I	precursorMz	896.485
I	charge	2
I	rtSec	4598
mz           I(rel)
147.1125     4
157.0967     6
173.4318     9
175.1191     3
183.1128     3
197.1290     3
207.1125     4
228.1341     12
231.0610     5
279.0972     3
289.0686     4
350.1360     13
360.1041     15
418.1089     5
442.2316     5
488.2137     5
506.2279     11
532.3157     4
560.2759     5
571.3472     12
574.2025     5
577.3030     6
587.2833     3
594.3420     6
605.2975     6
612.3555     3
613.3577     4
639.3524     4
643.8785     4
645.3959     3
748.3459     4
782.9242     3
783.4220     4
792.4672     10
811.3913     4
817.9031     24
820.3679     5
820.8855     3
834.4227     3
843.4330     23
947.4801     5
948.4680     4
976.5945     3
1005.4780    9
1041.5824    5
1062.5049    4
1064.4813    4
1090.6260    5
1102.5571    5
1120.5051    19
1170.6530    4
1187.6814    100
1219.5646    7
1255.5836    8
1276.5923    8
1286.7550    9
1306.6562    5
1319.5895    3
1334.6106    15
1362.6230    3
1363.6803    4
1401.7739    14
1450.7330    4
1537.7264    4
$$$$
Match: GVAYDVPNAIFLEQKK, probability 99%
Modified residues: none; Elemental formula: C83H130N20O24; Monoisotopic mass: 1790.9567 Da; Share of listed intensity explained: 47%; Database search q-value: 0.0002; Protein's organism: Mus musculus; Neutral mass: 1790.955 Da; Order not fixed by the main ion series: G1-V2, A9-I10, E13-K15
Fragment annotation:
y10: 1187.6814
y12: 1401.7739
internal-AYD: 350.1360
b3: 228.1341
b5: 506.2279
y6: 792.4672
y11: 1286.7550
y10++: 594.3420
a6: 577.3030
b6: 605.2975
b2: 157.0967
b5-H2O: 488.2137
y9: 1090.6260
y4: 532.3157
y1: 147.1125
y13++ M+1: 783.4220
y11++: 643.8785
y10-NH3: 1170.6530
y8: 976.5945
y5: 645.3959
internal-YD: 279.0972
b6-H2O: 587.2833
y13++: 782.9242
internal-VP: 197.1290

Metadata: Source species: Mus musculus. Recorded for this sample: material: placental extracellular vesicles; time: embryonic day 10.5; extract: size exclusion chromatography EVs, gel band. The proteins were cleaved with trypsin. Instrument: Orbitrap Fusion.